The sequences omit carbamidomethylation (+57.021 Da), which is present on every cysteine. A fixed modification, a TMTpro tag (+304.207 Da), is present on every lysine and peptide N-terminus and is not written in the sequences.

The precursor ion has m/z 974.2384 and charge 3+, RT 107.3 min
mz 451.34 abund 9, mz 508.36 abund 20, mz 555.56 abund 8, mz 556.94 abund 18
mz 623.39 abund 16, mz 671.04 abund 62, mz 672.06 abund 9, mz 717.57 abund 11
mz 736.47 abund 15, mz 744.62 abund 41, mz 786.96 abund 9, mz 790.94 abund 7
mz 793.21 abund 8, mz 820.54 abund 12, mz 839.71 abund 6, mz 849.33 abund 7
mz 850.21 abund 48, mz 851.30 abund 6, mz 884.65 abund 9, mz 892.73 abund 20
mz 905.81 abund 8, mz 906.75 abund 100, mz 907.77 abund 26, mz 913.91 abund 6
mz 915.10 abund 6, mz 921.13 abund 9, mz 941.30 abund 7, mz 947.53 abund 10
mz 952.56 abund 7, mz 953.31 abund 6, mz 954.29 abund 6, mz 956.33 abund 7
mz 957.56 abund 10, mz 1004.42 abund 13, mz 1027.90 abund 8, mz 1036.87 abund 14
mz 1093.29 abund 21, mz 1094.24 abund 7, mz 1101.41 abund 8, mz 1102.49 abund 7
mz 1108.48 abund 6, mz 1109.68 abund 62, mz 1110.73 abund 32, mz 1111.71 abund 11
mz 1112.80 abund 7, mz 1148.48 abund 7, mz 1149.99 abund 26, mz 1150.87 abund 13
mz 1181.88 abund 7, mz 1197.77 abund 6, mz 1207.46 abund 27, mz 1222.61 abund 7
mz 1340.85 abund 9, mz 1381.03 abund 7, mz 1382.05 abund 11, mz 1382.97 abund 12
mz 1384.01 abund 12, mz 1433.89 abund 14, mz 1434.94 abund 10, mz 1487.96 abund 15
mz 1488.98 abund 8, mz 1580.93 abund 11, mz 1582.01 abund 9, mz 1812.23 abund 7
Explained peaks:
y1 451.34
y2 508.36
y7(2+) 555.56
b4(2+) 556.94
y3 623.39
b6(2+) 671.04
y10(2+) 717.57
y4 736.47
b7(2+) 744.62
y11(2+) 790.94
b8(2+) 793.21
y12-H2O(2+) 839.71
b9(2+) 850.21
b2 884.65
b10(2+) 906.75
b12(2+) 1036.87
b13(2+) 1093.29
y7 1109.68
y7 13C 1110.73
b14(2+) 1149.99
a5 1197.77
b15(2+) 1207.46
b6 1340.85
y10 1433.89
y10 13C 1434.94
b7 1487.96
b7 13C 1488.98
y11 1580.93
y11 13C 1582.01
b10 1812.23
Peptide: FKLDLDFPNLPYLLDGK (0.99)
Mods: only the fixed ones
Chemical formula: C121[13C]21H221N23[15N]6O35
Theoretical neutral mass: 2919.6932 Da
Protein: Glutathione S-transferase Mu 3 (GSTM3, P21266)
Order not shown by the fragments: F1-K2, L3-D4, L5-D6, P11-Y12

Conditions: Sample origin: Homo sapiens. Experimental condition: material: retina (macular punch inferior to fovea); mixed in multiplex: post-mortem interval 12 h and 18 h, 7 donors; fraction: high pH fraction 40% acetonitrile. Proteolysis: trypsin. Spectra from Orbitrap Eclipse, fragmentation method CID. Fragment tolerance: 0.5 m/z.